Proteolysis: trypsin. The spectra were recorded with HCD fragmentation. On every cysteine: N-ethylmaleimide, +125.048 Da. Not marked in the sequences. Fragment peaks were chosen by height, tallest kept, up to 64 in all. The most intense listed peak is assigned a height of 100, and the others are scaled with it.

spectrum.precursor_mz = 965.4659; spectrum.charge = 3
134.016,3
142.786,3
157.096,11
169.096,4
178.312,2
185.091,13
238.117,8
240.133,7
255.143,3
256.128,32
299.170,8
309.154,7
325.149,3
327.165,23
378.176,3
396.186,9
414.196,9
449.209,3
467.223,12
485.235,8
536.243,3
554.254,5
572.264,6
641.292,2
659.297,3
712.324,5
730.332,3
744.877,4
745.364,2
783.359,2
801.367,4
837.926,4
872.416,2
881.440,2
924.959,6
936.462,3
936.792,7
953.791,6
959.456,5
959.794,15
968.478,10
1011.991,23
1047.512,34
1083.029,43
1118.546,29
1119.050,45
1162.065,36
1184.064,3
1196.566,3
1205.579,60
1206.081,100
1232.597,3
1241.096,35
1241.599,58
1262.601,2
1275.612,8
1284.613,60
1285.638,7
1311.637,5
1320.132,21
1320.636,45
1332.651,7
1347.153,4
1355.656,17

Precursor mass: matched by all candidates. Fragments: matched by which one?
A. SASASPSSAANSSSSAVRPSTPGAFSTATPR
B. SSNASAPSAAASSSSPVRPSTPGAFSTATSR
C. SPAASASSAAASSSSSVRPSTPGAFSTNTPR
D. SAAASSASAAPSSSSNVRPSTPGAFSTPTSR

Answer: C, SPAASASSAAASSSSSVRPSTPGAFSTNTPR. Matched b and y ions stand at 0 for A, 0 for B, 26 for C and 7 for D.

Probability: 99%
Fragment matches:
157.096	a(2)
169.096	int PA
185.091	b(2)
238.117	b(3)-H2O
240.133	int PAA
255.143	y(2)-NH3
256.128	b(3)
299.170	a(4)
309.154	b(4)-H2O
327.165	b(4)
396.186	b(5)-H2O
414.196	b(5)
467.223	b(6)-H2O
485.235	b(6)
554.254	b(7)-H2O
572.264	b(7)
641.292	b(8)-H2O
659.297	b(8)
712.324	b(9)-H2O
730.332	b(9)
744.877	y(14)^2
783.359	b(10)-H2O
801.367	b(10)
837.926	y(16)^2
872.416	b(11)
881.440	y(17)^2
924.959	y(18)^2
959.794	prec-NH3^3
968.478	y(19)^2
1011.991	y(20)^2
1047.512	y(10)
1083.029	y(22)^2
1118.546	y(23)^2
1119.050	y(23)^2 13C
1162.065	y(24)^2
1196.566	y(25)-H2O^2
1205.579	y(25)^2
1206.081	y(25)^2 13C
1241.096	y(26)^2
1241.599	y(26)^2 13C
1275.612	y(27)-H2O^2
1284.613	y(27)^2
1320.132	y(28)^2
1320.636	y(28)^2 13C
1332.651	y(13)
1355.656	y(29)^2